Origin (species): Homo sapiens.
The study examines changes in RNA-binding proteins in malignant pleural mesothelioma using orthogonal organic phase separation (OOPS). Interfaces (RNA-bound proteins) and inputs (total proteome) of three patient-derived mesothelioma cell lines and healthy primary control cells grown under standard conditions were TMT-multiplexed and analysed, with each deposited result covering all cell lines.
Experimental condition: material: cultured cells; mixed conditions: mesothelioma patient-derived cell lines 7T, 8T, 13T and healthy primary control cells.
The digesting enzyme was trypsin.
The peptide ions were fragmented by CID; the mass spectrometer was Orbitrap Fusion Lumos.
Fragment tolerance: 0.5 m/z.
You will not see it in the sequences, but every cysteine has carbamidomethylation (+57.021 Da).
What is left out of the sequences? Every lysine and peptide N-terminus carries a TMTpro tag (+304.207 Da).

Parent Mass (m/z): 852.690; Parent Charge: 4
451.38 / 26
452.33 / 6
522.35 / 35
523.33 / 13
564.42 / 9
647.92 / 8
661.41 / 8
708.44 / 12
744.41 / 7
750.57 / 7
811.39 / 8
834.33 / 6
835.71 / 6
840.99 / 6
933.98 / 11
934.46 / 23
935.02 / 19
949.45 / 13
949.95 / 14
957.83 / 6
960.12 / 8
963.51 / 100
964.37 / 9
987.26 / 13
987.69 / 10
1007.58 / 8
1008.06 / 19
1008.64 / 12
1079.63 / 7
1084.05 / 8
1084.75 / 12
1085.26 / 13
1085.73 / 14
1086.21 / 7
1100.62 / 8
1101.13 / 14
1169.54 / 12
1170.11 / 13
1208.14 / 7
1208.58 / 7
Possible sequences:
1. SGPFGQIFRPDN[Deamidated]FVFGQSGAGNNWAK [very low, 35%]
2. none of these [medium, 65%]
Neutral mass: 3406.731 Da
Identified fragments:
451.38 / 26 y1
452.33 / 6 y1 isotope
522.35 / 35 y2
523.33 / 13 y2 isotope
564.42 / 9 none
647.92 / 8 b9++
661.41 / 8 none
708.44 / 12 y3
744.41 / 7 none
750.57 / 7 b5
811.39 / 8 none
834.33 / 6 none
835.71 / 6 none
840.99 / 6 none
933.98 / 11 none
934.46 / 23 b14++
935.02 / 19 none
949.45 / 13 none
949.95 / 14 none
957.83 / 6 none
960.12 / 8 none
963.51 / 100 a7
964.37 / 9 none
987.26 / 13 y24+++
987.69 / 10 none
1007.58 / 8 none
1008.06 / 19 b15++
1008.64 / 12 none
1079.63 / 7 none
1084.05 / 8 none
1084.75 / 12 none
1085.26 / 13 none
1085.73 / 14 none
1086.21 / 7 none
1100.62 / 8 b17++
1101.13 / 14 none
1169.54 / 12 none
1170.11 / 13 none
1208.14 / 7 b20++
1208.58 / 7 y9